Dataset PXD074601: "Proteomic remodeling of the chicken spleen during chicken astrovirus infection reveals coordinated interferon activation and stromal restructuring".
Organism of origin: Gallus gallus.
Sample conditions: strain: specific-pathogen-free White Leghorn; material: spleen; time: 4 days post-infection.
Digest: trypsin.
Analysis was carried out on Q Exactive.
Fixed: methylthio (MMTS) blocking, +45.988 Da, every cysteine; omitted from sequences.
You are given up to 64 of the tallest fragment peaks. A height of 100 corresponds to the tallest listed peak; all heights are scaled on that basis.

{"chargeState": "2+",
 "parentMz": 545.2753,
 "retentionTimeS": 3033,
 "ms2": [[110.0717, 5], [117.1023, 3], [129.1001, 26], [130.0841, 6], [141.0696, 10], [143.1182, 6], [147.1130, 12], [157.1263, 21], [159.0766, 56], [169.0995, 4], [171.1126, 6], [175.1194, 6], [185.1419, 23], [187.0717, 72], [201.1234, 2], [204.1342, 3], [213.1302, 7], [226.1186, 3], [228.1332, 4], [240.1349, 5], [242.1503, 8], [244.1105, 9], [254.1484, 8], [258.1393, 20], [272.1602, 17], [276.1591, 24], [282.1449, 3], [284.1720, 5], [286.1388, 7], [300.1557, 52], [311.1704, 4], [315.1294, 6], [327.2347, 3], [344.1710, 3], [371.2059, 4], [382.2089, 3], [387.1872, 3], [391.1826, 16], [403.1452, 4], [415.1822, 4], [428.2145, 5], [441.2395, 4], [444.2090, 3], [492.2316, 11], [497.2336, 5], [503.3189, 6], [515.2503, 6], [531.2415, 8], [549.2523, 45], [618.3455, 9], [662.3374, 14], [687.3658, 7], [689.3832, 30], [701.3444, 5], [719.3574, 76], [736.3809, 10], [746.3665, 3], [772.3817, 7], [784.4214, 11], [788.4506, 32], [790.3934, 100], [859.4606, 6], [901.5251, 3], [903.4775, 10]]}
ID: DAIAGIGTDEK
How sure: secure
Other candidates: none
Modifications: none | Formula: C45H76N12O19 | Intensity explained: 64% | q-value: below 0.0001 | Measured neutral mass: 1088.536 Da | Order not shown by the fragments: D1-A2
Labelled peaks: 130.0841: y1-NH3, 143.1182: internal-GI-CO, 147.1130: y1, 159.0766: a2, 171.1126: internal-GI, 187.0717: b2, 228.1332: internal-GIG, 242.1503: internal-IAG, 272.1602: a3, 276.1591: y2, 282.1449: b3-H2O, 300.1557: b3, 387.1872: y8-NH3++, 391.1826: y3, 403.1452: internal-GTDE, 428.2145: b5, 492.2316: y4, 531.2415: y5-H2O, 549.2523: y5, 662.3374: y6, 701.3444: y7-H2O, 719.3574: y7, 772.3817: y8-H2O, 790.3934: y8, 903.4775: y9